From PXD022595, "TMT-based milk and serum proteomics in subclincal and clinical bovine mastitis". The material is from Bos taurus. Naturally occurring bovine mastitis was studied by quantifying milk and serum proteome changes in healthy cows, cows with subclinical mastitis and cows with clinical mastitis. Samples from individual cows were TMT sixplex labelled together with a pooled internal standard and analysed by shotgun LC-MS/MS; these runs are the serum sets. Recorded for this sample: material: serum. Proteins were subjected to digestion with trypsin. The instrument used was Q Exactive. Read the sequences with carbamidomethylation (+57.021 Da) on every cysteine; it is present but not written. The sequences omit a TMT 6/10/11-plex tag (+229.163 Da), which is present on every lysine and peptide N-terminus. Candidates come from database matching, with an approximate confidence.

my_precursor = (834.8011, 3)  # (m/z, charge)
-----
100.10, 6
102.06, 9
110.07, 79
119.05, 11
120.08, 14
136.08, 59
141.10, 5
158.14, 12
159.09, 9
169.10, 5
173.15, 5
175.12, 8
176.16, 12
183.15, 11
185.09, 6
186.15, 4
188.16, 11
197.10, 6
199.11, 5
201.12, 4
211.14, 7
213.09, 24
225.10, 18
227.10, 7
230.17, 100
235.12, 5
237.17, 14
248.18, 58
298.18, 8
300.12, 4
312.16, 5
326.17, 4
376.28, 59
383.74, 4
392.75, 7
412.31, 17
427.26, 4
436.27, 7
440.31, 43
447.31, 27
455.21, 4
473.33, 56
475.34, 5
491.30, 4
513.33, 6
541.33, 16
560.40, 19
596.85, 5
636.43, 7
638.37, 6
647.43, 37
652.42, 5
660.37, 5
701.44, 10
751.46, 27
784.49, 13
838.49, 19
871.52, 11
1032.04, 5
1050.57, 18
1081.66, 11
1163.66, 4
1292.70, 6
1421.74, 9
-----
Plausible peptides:
- PIPVDSPDLEEPLSHSIAK, 0.99
PTMs: only the fixed ones
Theoretical neutral mass: 2501.3783 Da
Error: +1.3 ppm
Bond coverage: 14 of 18
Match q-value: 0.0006
Protein match: Kininogen-1 (KNG1, P01044)
Protein's organism: Bos taurus
Residues the ladder does not order: P1-I2, P3-V4, P7-D8, P12-L13
Fragment ions:
-----
100.10, 6 n/a
102.06, 9 imm. E
110.07, 79 imm. H
119.05, 11 n/a
120.08, 14 n/a
136.08, 59 n/a
141.10, 5 n/a
158.14, 12 n/a
159.09, 9 n/a
169.10, 5 n/a
173.15, 5 n/a
175.12, 8 n/a
176.16, 12 n/a
183.15, 11 internal IP-CO
185.09, 6 internal SP
186.15, 4 n/a
188.16, 11 n/a
197.10, 6 internal SH-CO
199.11, 5 internal EP-CO
201.12, 4 internal LS
211.14, 7 internal IP
213.09, 24 internal PD
225.10, 18 internal SH
227.10, 7 internal EP
230.17, 100 cleaved tag
235.12, 5 n/a
237.17, 14 n/a
248.18, 58 n/a
298.18, 8 internal PLS
300.12, 4 internal DSP
312.16, 5 n/a
326.17, 4 internal PDL
376.28, 59 y1+
383.74, 4 y5-H2O++
392.75, 7 y5++
412.31, 17 a2+
427.26, 4 y6-H2O++
436.27, 7 y6++
440.31, 43 b2+
447.31, 27 y2+
455.21, 4 internal PDLE
473.33, 56 n/a
475.34, 5 n/a
491.30, 4 n/a
513.33, 6 n/a
541.33, 16 y8++
560.40, 19 y3+
596.85, 5 y9-H2O++
636.43, 7 b4+
638.37, 6 n/a
647.43, 37 y4+
652.42, 5 n/a
660.37, 5 n/a
701.44, 10 n/a
751.46, 27 b5+
784.49, 13 y5+
838.49, 19 b6+
871.52, 11 y6+
1032.04, 5 y17++
1050.57, 18 b8+
1081.66, 11 y8+
1163.66, 4 b9+
1292.70, 6 b10+
1421.74, 9 b11+
-----